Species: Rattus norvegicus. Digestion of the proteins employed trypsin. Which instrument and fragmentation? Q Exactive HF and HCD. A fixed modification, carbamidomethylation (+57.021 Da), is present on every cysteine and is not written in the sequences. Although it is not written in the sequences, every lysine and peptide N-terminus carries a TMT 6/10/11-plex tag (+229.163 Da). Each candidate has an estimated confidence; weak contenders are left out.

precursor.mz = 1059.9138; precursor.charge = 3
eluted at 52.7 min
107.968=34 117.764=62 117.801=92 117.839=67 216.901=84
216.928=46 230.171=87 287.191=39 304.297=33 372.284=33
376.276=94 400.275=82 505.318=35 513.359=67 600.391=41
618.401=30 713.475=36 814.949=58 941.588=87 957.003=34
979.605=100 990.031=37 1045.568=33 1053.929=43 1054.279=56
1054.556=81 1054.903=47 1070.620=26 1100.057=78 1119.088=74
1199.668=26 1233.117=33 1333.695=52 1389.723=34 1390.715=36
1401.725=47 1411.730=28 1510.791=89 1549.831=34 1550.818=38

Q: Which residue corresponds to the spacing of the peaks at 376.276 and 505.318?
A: Gap: 129.042 | Match: glutamate (E) | Residue mass: 129.043

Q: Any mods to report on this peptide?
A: Negative.

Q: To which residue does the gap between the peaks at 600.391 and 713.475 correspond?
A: The peaks are 113.084 apart, matching leucine or isoleucine (L/I) with residue mass 113.084.

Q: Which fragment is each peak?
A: 230.171 = intact tag | 287.191 = b1+ | 372.284 = a2+ | 376.276 = y1+ | 400.275 = b2+ | 505.318 = y2+ | 513.359 = b3+ | 600.391 = b4+ | 618.401 = y3+ | 713.475 = b5+ | 814.949 = b12++ | 941.588 = b7+ | 979.605 = y6+ | 990.031 = y15++ | 1054.556 = y16++ | 1070.620 = b8+ | 1100.057 = b18++ | 1199.668 = b9+ | 1233.117 = y19++ | 1389.723 = y22++ | 1401.725 = b23++ | 1549.831 = y12+

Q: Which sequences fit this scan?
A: GIISILDEECLRPGEATDLTFLEK
Assignment confidence: firm
Also possible: none

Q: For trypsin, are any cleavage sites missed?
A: Zero missed sites.